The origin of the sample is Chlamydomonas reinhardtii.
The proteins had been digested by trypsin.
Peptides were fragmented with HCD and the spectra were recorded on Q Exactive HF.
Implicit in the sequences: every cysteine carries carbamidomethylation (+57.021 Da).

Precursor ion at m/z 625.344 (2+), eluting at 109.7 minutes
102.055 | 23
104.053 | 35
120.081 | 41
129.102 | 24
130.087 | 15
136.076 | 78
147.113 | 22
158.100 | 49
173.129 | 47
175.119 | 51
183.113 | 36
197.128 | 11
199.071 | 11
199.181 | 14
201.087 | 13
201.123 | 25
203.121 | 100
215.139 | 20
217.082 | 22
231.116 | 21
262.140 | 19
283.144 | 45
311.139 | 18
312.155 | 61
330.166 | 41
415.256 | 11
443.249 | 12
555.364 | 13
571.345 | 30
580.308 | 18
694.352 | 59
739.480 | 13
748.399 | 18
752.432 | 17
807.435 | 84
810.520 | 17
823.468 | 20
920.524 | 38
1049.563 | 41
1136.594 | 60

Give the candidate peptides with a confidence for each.
ISEIINYLER
Conf.: firm

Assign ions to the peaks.
Imm-E 102.055
Imm-Y 136.076
a2 173.129
y1 175.119
b2-H2O 183.113
internal-SE-H2O 199.071
b2 201.123
internal-SE 217.082
b3-H2O 312.155
b3 330.166
a4 415.256
b4 443.249
y4 580.308
y5 694.352
y6 807.435
y7 920.524
y8 1049.563
y9 1136.594